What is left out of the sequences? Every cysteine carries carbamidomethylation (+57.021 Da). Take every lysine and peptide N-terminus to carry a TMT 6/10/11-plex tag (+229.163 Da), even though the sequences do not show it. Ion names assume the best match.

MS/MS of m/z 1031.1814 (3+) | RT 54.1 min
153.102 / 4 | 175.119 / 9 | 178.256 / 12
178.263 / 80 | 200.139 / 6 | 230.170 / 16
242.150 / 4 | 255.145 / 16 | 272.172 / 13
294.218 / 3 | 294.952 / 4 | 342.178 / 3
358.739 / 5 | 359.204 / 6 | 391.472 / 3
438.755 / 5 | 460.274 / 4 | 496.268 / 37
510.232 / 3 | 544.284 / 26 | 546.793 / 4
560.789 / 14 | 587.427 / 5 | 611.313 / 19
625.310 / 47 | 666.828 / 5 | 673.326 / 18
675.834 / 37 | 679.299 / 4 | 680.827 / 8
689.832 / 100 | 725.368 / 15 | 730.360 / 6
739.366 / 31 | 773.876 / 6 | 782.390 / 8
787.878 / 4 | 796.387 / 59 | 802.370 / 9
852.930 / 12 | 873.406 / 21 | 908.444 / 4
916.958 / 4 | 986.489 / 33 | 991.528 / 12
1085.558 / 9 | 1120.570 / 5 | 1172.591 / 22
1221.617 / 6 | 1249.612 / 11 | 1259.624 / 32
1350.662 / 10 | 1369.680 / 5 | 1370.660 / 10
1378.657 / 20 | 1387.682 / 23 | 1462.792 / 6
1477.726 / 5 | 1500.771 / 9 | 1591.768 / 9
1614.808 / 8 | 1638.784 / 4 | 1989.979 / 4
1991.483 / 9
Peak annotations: 175.119 [y1]; 230.170 [whole tag]; 242.150 [int. IQ]; 255.145 [y2-NH3]; 272.172 [y2]; 294.218 [b1^2]; 342.178 [y3-NH3]; 358.739 [b2^2]; 359.204 [y3]; 438.755 [b3^2]; 496.268 [b4^2]; 544.284 [y5]; 560.789 [b5^2]; 587.427 [b1]; 625.310 [b6^2]; 673.326 [y6]; 680.827 [b7-H2O^2]; 689.832 [b7^2]; 730.360 [b8-H2O^2]; 739.366 [b8^2]; 787.878 [b9-NH3^2]; 796.387 [b9^2]; 802.370 [y7]; 852.930 [b10^2]; 873.406 [y8]; 908.444 [b11-NH3^2]; 916.958 [b11^2]; 986.489 [y9]; 991.528 [b4]; 1085.558 [y10]; 1120.570 [b5]; 1172.591 [y11]; 1221.617 [a6]; 1249.612 [b6]; 1259.624 [y12]; 1350.662 [a7]; 1369.680 [y13-H2O]; 1370.660 [y13-NH3]; 1378.657 [b7]; 1387.682 [y13]; 1477.726 [b8]; 1500.771 [y14]; 1591.768 [b9]; 1614.808 [y15]
Assignment: KECDEEEVNIQSSVLAEEGQSPR [99%]
Modified residues: only the fixed ones
Chemical formula: C122[13C]8H213N33[15N]2O49S
Matched intensity: 75%
Backbone bonds with an ion: 21 of 22
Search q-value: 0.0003
Residues the ladder does not order: G19-Q20

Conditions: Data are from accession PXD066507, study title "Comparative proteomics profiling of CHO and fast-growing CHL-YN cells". Sample organism: Cricetulus griseus. Experimental condition: tmt channels: CHO-K1-IgG cells, CHL-YN-IgG cells, lung tissue (triplicates); fraction: 23. Digestion of the proteins employed trypsin. Fragmentation was carried out by HCD, with Orbitrap Fusion Lumos as the instrument.